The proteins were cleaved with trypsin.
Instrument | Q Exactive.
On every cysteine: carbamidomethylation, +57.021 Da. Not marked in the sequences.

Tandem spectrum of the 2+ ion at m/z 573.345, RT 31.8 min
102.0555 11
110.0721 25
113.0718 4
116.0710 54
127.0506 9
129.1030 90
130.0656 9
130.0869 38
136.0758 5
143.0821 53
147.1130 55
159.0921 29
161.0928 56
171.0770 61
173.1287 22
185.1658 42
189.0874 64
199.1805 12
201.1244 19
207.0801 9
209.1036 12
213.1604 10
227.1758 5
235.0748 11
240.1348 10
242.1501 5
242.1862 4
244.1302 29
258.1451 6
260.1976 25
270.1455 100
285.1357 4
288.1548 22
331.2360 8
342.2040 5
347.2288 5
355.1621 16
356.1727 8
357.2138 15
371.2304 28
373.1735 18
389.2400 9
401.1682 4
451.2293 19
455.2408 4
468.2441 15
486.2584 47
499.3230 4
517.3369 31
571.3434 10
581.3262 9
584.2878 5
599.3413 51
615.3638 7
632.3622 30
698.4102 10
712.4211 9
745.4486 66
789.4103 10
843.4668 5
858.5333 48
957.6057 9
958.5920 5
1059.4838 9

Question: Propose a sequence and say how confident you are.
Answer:
1) STVILDKEIK (prob. 99%)

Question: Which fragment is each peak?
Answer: 147.1130: y1 +K | 260.1976: y2 +I | 389.2400: y3 +E | 517.3369: y4 +K | 632.3622: y5 +D | 745.4486: y6 +L | 858.5333: y7 +I | 957.6057: y8 +V | 189.0874: b2 +ST | 288.1548: b3 +V | 129.1030: y1-H2O | 130.0869: y1-NH3 | 242.1862: y2-H2O | 371.2304: y3-H2O | 499.3230: y4-H2O | 171.0770: b2-H2O | 270.1455: b3-H2O | 161.0928: a2 | 173.1287: int TV-CO | 185.1658: int VI-CO | 199.1805: int IL-CO | 201.1244: int TV | 213.1604: int VI | 227.1758: int IL | 240.1348: int KE-H2O | 244.1302: int DK | 258.1451: int KE | 342.2040: int ILD | 355.1621: int DKE-H2O | 357.2138: int LDK | 373.1735: int DKE | 486.2584: int LDKE | 102.0555: imm E

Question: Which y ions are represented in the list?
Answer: y1, y2, y3, y4, y5, y6, y7 and y8.